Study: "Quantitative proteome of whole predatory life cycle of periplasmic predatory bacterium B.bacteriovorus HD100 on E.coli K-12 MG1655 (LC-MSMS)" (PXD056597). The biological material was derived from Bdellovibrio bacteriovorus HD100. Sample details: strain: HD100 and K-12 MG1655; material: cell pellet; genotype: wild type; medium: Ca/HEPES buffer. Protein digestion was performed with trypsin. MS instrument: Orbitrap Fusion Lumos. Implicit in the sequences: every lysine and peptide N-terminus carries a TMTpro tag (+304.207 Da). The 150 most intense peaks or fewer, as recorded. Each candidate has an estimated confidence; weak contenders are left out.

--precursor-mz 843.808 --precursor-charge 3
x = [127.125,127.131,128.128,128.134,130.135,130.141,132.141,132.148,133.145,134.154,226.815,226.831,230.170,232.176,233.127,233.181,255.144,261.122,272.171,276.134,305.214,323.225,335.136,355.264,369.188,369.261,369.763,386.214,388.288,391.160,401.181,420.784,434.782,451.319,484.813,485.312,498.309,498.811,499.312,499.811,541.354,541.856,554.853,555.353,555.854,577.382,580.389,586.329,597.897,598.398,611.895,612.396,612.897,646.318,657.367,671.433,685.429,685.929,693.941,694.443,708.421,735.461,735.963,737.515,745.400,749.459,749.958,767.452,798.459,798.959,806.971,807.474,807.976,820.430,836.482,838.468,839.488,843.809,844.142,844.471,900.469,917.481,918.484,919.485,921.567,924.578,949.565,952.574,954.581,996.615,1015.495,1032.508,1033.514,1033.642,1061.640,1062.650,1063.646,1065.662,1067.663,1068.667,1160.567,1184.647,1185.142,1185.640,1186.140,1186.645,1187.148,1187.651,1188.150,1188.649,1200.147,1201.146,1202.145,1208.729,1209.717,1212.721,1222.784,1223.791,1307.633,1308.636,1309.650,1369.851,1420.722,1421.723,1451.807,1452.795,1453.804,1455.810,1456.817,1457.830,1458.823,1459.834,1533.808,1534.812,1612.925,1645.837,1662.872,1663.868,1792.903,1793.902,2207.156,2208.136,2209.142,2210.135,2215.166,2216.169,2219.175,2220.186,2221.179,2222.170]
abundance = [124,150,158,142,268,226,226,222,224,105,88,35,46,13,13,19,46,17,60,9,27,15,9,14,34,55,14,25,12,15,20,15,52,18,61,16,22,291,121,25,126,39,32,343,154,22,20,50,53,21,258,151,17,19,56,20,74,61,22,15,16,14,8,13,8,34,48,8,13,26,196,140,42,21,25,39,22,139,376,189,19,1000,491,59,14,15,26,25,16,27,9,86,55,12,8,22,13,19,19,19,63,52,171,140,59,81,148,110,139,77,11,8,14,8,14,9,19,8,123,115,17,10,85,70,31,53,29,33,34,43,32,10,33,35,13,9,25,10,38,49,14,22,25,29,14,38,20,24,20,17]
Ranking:
1. KMQIIFQDPYASLNPR (0.99)
Modifications: only the fixed ones | Monoisotopic mass: 2528.4070 Da | Cleavages seen: 13 of 15 | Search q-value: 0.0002 | Taxon: Bdellovibrio bacteriovorus | Precursor neutral mass: 2528.402 Da
What each peak is: y2 = 272.171, y3 = 386.214, y5 = 586.329, y6 = 657.367, y7 = 820.430, y8 = 917.481, y9 = 1032.508, y10 = 1160.567, y11 = 1307.633, y12 = 1420.722, y13 = 1533.808, y15 = 1792.903, b1 = 737.515, b1^2+ = 369.261, b2^2+ = 434.782, b3 = 996.615, b3^2+ = 498.811, b4^2+ = 555.353, b5 = 1222.784, b5^2+ = 611.895, b6 = 1369.851, b6^2+ = 685.429, b7^2+ = 749.459, b8 = 1612.925, b8^2+ = 806.971, y2-NH3 = 255.144, y3-NH3 = 369.188, b8-NH3^2+ = 798.459, precursor^3+ = 843.809, int PY-CO = 233.127, int PY = 261.122, int FQ = 276.134, int FQD = 391.160, int PYASLN = 646.318, tag ion = 305.214, reporter = 127.125, reporter = 127.131, reporter = 128.128, reporter = 128.134, reporter = 130.135, reporter = 130.141, reporter = 132.141, reporter = 132.148, reporter = 133.145, reporter = 134.154, b1^2+ isotope = 369.763, b3^2+ isotope = 499.312, b3^2+ 2nd isotope = 499.811, b4^2+ isotope = 555.854, b5^2+ isotope = 612.396, b5^2+ 2nd isotope = 612.897, b6^2+ isotope = 685.929, b7^2+ isotope = 749.958, b8^2+ isotope = 807.474, b8^2+ 2nd isotope = 807.976, precursor^3+ isotope = 844.142, precursor^3+ 2nd isotope = 844.471, y8 isotope = 918.484, y8 2nd isotope = 919.485, y9 isotope = 1033.514, b5 isotope = 1223.791, y11 isotope = 1308.636, y11 2nd isotope = 1309.650, y12 isotope = 1421.723, y13 isotope = 1534.812, y15 isotope = 1793.902